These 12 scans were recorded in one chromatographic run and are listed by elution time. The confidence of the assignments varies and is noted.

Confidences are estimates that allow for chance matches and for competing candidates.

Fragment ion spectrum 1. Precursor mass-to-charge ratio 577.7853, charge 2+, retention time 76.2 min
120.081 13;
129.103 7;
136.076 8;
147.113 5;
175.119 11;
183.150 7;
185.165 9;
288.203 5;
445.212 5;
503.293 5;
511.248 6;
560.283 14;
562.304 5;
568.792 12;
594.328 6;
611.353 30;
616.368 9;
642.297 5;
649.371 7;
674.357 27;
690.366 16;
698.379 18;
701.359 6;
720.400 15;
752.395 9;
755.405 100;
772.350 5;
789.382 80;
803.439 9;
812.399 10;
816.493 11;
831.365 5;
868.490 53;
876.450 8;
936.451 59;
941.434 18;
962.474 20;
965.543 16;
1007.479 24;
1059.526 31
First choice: FAFN[+0.9840]GNQLSR 98%
Intensity explained: 32%; Protein's organism: Toxoplasma gondii; Residues whose order the peaks leave open: G5-N6, Q7-S9
Peak assignments:
- y1 +R, 175.12
- y4 +QLS, 503.29
- y6 +GN, 674.36
- y7 +N[+0.9840], 789.38
- y8 +F, 936.45
- y9 +A, 1007.48
- y7-17, 772.35
- imm(F), 120.08

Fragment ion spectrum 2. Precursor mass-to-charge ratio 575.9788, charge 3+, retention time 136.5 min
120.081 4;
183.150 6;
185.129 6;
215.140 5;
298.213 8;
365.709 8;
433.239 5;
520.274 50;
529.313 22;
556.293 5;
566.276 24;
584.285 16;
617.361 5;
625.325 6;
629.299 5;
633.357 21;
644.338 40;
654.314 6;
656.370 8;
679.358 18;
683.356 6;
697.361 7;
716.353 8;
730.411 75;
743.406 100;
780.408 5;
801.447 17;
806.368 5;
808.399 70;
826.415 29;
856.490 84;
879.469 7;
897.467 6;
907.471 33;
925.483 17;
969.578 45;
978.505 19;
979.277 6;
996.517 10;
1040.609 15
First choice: ELFGHLEVAPISSGAAK 99%
Intensity explained: 52%; Residues whose order the peaks leave open: E1-H5, S13-K17
Peak assignments:
- y5, 433.24
- y6 +S, 520.27
- y7 +I, 633.36
- y8 +P, 730.41
- y8^2, 365.71
- y9 +A, 801.45
- b5, 584.29
- b6 +L, 697.36
- b7 +E, 826.42
- b8 +V, 925.48
- b9 +A, 996.52
- b5-18, 566.28
- b6-18, 679.36
- b7-18, 808.40
- b8-18, 907.47
- b9-18, 978.51
- a2, 215.14
- a5, 556.29
- imm(F), 120.08

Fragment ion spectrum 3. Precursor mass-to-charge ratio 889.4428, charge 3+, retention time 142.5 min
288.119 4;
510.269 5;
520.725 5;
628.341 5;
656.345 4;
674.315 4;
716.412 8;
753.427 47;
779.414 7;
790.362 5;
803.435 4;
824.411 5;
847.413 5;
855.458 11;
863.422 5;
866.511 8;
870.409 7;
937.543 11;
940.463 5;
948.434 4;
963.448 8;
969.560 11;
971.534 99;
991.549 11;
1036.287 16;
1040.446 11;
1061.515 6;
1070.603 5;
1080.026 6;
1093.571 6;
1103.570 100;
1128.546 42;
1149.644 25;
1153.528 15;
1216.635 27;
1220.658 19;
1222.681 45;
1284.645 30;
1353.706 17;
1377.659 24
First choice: ALGPAPSFDAENAAHLPSSSSLVSSPR isolated at M+1 30%
Peak assignments:
- y11, 1103.57
- y12 +L, 1216.64
- y13 +H, 1353.71
- y21^2, 1080.03
- y22^2 +P, 1128.55
- b12-17, 1153.53

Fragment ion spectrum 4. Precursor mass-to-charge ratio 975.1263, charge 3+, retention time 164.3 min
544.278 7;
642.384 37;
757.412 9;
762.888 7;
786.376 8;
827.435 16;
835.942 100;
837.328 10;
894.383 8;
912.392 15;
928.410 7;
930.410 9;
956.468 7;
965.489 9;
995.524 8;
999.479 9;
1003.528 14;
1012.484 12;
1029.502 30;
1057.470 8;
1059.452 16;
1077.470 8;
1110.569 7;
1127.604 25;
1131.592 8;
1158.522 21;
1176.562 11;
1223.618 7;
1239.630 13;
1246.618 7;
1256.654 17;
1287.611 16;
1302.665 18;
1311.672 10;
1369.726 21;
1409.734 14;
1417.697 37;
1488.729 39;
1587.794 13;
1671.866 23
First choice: QPLC[+57.0215]DASGTFVC[+57.0215]VAN[+0.9840]GEIYNHVELTK 90%
Intensity explained: 29%; Residues whose order the peaks leave open: Q1-T9, V11-C12, G16-I18, Y19-K26
Peak assignments:
- y8, 1003.53
- y11 +GEI, 1302.67
- y12 +N[+0.9840], 1417.70
- y13 +A, 1488.73
- y14 +V, 1587.79
- b9, 930.41
- b10 +F, 1077.47
- b9-18, 912.39
- b10-18, 1059.45
- b11-18, 1158.52

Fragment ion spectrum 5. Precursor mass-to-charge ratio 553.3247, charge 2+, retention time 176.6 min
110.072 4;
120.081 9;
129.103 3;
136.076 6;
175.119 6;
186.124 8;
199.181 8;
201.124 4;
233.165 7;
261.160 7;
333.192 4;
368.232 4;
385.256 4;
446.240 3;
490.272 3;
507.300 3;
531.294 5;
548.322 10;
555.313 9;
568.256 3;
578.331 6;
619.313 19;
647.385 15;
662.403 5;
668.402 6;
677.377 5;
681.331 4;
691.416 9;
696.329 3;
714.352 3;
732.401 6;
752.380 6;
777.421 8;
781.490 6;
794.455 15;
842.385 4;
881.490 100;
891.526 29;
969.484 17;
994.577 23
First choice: NVSILANFVK isolated at M+1 75%
Peak assignments:
- y4, 507.30
- y5 +A, 578.33
- y6 +L, 691.42
- y8 +SI, 891.53
- y1-18, 129.10
- y4-17, 490.27
- a2, 186.12
- imm(F), 120.08

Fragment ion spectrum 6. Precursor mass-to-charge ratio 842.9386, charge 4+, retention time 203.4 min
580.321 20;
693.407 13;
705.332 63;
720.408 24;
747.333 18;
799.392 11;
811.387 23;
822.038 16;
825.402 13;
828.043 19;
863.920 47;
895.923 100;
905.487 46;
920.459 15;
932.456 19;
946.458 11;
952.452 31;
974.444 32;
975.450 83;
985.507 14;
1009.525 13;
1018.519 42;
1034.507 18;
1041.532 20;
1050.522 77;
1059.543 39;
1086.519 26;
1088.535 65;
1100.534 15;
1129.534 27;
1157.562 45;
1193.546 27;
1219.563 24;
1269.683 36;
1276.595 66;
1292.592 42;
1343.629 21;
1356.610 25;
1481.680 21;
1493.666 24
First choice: IFAGVNAEKEPIPVLPTVHYNM[+15.9949]GGIPTNW[+31.9898]R 35%
Peak assignments:
- y5, 705.33
- y8 +GGI, 932.46
- y10 +NM[+15.9949], 1193.55
- y11 +Y, 1356.61
- y12 +H, 1493.67
- y12^2, 747.33
- y15^2 +PTV, 895.92
- y16^2 +L, 952.45
- y18^2 +PV, 1050.52
- b10, 1059.54
- b12 +PI, 1269.68
- y10-64, 1129.53
- y15-64^2, 863.92
- y16-64^2, 920.46
- y18-64^2, 1018.52
- b10-18, 1041.53

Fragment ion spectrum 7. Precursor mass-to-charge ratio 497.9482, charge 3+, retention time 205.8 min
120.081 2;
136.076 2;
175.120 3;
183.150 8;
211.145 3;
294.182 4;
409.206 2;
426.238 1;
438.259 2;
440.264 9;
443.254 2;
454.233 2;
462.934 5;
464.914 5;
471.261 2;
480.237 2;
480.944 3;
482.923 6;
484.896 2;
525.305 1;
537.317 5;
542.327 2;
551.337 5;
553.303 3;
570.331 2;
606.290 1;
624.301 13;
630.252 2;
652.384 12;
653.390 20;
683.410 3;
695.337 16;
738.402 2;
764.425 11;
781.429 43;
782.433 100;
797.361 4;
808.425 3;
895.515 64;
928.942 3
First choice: VNVSGLILAGSADFK isolated at M+1 90%
Intensity explained: 14%; Residues whose order the peaks leave open: V1-L6, G10-S11, F14-K15
Peak assignments:
- y2 +FK, 294.18
- y3 +D, 409.21
- y4 +A, 480.24
- y6 +GS, 624.30
- y7 +A, 695.34
- y8 +L, 808.43
- b6, 570.33
- b7 +I, 683.41
- y6-18, 606.29
- b6-17, 553.30
- a6, 542.33
- imm(F), 120.08

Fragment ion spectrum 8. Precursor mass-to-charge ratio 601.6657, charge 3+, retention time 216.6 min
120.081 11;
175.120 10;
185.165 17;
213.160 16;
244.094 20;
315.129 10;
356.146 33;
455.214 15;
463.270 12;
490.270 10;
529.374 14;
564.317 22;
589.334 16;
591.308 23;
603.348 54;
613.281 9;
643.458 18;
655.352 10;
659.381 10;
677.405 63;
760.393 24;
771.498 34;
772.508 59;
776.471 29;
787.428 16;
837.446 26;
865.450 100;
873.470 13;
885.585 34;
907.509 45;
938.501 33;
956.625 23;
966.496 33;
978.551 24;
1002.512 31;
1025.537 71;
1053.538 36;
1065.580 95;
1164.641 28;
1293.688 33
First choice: VLAPEEVSAMVLTK[+57.0215]MK 55% / VLAPEEVSAMVLTKMK[+57.0215] 10% / VLAPEEVSAMVLTKM[+57.0215]K 5%
Positional isomers that this scan does not fully resolve.
Peak assignments (first sequence):
- y3 +K[+57.0215]MK, 463.27
- y4 +T, 564.32
- y5 +L, 677.41
- y6 +V, 776.47
- y7 +M, 907.51
- y8 +A, 978.55
- y9 +S, 1065.58
- y10 +V, 1164.64
- y11 +E, 1293.69
- y13^2 +PE, 760.39
- b2 +VL, 213.16
- y5-18, 659.38
- a2, 185.17
- PEE internal, 356.15
- PEEV internal, 455.21
- PEEVSA internal, 613.28

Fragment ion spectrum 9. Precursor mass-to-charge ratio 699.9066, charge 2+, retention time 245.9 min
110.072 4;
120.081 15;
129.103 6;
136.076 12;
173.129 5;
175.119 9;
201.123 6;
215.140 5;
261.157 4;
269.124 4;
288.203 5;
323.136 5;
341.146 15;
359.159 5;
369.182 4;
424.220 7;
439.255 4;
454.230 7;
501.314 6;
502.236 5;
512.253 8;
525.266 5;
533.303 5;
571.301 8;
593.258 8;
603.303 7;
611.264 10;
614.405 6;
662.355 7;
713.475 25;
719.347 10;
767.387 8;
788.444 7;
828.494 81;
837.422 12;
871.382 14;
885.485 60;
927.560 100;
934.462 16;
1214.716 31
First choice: [+26.0157]-ASSSLVDVINVLR 85%
Intensity explained: 56%; Residues whose order the peaks leave open: A1-S2, N10-V11
Peak assignments:
- y1 +R, 175.12
- y2 +L, 288.20
- y4 +NV, 501.31
- y5 +I, 614.41
- y6 +V, 713.48
- y7 +D, 828.49
- y8 +V, 927.56
- y11 +SSL, 1214.72
- b4, 359.16
- b6 +LV, 571.30
- b4-18, 341.15
- b5-18, 454.23
- b8-18, 767.39
- SL-28 internal, 173.13
- SL internal, 201.12

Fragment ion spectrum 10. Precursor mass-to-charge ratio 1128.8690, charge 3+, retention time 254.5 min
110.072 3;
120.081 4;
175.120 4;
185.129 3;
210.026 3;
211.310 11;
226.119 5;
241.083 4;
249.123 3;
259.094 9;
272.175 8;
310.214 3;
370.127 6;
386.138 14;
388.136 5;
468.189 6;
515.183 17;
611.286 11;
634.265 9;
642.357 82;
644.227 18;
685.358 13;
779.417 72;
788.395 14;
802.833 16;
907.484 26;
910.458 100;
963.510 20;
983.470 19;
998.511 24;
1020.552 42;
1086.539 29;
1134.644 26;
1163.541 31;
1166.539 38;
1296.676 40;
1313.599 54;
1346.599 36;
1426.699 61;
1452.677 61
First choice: C[+39.9949]LEEEEDVSTVDAHSFASVYILQHPELAGR 40%
Peak assignments:
- y1 +R, 175.12
- y6, 642.36
- y7 +H, 779.42
- y8 +Q, 907.48
- y9 +L, 1020.55
- y18^2, 998.51
- b3 +C[+39.9949]LE, 386.14
- b4 +E, 515.18
- b5 +E, 644.23
- y26-18^2, 1426.70
- EEE-18 internal, 370.13
- EEE internal, 388.14
- imm(H), 110.07
- imm(F), 120.08

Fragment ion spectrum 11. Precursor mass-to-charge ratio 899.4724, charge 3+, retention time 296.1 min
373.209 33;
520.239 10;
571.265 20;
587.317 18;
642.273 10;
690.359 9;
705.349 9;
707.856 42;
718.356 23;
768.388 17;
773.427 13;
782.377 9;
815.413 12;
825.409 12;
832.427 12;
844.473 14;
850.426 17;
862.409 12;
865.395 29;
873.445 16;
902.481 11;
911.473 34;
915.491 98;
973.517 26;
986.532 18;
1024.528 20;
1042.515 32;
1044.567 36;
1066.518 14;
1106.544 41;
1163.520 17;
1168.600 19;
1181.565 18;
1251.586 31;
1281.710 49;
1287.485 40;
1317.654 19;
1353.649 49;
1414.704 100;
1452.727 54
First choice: APSPASLSSLLSGLPGSEAEASSLLPEK isolated at M+1 90%
Intensity explained: 36%; Protein's organism: Toxoplasma gondii; Residues whose order the peaks leave open: A1-L10, L11-G13, G16-E18, S22-L25, P26-K28
Peak assignments:
- y3 +PEK, 373.21
- y7, 773.43
- y8 +A, 844.47
- y9 +E, 973.52
- y10 +A, 1044.57
- y13 +GSE, 1317.65
- y14 +P, 1414.70
- y14^2, 707.86
- b10, 911.47
- b13 +LSG, 1168.60
- b14 +L, 1281.71

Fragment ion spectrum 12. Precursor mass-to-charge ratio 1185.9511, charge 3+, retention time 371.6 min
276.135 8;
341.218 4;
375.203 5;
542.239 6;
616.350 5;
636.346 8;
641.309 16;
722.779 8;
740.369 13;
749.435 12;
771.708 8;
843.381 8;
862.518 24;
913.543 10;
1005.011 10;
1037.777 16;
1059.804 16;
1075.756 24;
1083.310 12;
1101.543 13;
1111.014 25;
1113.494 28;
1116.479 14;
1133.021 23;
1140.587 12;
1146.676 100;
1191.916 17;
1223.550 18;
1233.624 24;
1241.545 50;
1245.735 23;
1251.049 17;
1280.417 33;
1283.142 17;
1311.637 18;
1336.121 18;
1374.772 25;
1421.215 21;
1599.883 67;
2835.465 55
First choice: FQVQLVPYSGHVVEEDQPQEVANVLLNFISR isolated at M+1 65% / FQVQLVPYSGHVVEEDQ[+0.9840]PQEVANVLLNFISR 20%
Deamidation and a 13C precursor both add about 1 Da.
Protein's organism: Toxoplasma gondii
Peak assignments (first sequence):
- y5, 636.35
- y6 +L, 749.44
- y7 +L, 862.52
- y10 +ANV, 1146.68
- y11 +V, 1245.74
- y12 +E, 1374.77
- y14 +PQ, 1599.88
- b2 +FQ, 276.14
- b3 +V, 375.20
- b5 +QL, 616.35
- VQL internal, 341.22
- PYSGH internal, 542.24
- PYSGHV internal, 641.31

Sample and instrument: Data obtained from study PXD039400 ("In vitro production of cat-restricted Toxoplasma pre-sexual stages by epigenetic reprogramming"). Organisms in this study: Homo sapiens and Toxoplasma gondii RH. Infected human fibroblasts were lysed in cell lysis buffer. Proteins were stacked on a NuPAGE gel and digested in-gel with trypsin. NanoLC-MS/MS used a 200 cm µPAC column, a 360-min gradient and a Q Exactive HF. The digestion used trypsin. MS/MS acquired on Q Exactive HF.